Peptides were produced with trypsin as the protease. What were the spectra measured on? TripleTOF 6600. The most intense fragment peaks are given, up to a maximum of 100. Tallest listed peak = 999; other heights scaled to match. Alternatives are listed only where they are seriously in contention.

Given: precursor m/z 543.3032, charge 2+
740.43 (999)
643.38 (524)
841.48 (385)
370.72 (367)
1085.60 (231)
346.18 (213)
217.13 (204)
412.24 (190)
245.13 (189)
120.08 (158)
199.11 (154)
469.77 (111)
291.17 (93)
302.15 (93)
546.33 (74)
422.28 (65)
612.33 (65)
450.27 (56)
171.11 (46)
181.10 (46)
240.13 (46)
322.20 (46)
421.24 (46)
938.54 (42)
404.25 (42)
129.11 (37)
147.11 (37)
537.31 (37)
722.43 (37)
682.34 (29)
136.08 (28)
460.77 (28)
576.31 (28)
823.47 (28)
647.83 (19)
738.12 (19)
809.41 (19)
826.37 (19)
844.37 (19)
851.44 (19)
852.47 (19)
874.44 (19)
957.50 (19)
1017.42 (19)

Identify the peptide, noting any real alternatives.
FPTPPAALSGK - 0.99

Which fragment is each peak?
120.08: imm F
147.11: y1
171.11: int. PT-28
181.10: int. PT-18
199.11: int. PT
217.13: a2
240.13: int. PAA
245.13: b2
291.17: y3
322.20: y7(2+)
346.18: b3
370.72: y8(2+)
404.25: y4
412.24: y9-18(2+)
421.24: y9(2+)
460.77: y10-18(2+)
469.77: y10(2+)
546.33: y6
643.38: y7
722.43: y8-18
740.43: y8
823.47: y9-18
841.48: y9
938.54: y10
1085.60: parent

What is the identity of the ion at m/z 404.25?
At m/z 404.25: y4, corresponding to the last 4 residues (LSGK), charge 1+.

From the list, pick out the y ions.
y1, y3, y4, y6, y7, y8, y9 and y10.

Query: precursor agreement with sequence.
The calculated value is m/z 543.3031, and the resulting error is +0.1 ppm.

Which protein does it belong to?
Catalase (LOC101513499, A0A1S2Y835), residues 406 to 416 (shared; other genes: 1).